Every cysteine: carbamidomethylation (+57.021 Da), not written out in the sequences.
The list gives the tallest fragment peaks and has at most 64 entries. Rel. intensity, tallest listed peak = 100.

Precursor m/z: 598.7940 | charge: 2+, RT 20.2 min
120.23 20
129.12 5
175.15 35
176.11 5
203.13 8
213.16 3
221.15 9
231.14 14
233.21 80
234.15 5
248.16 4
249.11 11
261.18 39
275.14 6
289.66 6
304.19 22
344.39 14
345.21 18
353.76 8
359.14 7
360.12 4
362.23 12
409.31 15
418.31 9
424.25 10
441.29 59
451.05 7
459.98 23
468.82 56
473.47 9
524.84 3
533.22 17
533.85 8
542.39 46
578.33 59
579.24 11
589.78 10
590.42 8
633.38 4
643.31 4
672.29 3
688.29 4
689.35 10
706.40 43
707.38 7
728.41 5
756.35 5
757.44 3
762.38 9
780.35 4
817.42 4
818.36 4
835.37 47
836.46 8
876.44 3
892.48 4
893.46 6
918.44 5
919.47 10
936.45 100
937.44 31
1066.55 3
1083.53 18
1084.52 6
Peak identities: 175.15 (y1+ +R), 304.19 (y2+ +E), 441.29 (y3+ +H), 578.33 (y4+ +H), 289.66 (y4++), 706.40 (y5+ +Q), 353.76 (y5++), 835.37 (y6+ +E), 418.31 (y6++), 936.45 (y7+ +T), 468.82 (y7++), 1083.53 (y8+ +F), 542.39 (y8++), 261.18 (b2+ +LF), 362.23 (b3+ +T), 756.35 (b6+ +EQH), 893.46 (b7+ +H), 424.25 (y3-NH3+), 688.29 (y5-H2O+), 689.35 (y5-NH3+), 817.42 (y6-H2O+), 409.31 (y6-H2O++), 918.44 (y7-H2O+), 919.47 (y7-NH3+), 459.98 (y7-H2O++), 1066.55 (y8-NH3+), 876.44 (b7-NH3+), 233.21 (a2+), 728.41 (a6+), 589.78 (parent-H2O++), 120.23 (Imm-F), 579.24 (y4+ 13C), 707.38 (y5+ 13C), 836.46 (y6+ 13C), 937.44 (y7+ 13C), 1084.52 (y8+ 13C)
Likeliest peptide: LFTEQHHER
Confidence: firm
Mods: none | Formula: C52H77N17O16 | Mass error: +0.0 ppm | Matched intensity: 81% | Backbone bonds with an ion: 8 of 8 | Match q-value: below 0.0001 | Observed mass: 1195.573 Da | Residues whose order the peaks leave open: none

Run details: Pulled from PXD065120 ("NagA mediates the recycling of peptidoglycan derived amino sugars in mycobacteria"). Sample source (organism): Mycolicibacterium smegmatis. Experimental condition: material: whole cells; medium: Middlebrook 7H9; time: mid-exponential phase (OD600 0.8); genotype: nagA deletion mutant. Proteins were cut into peptides with trypsin. Spectra from Orbitrap Fusion. Fragment masses are of low resolution, good to about 0.5 m/z.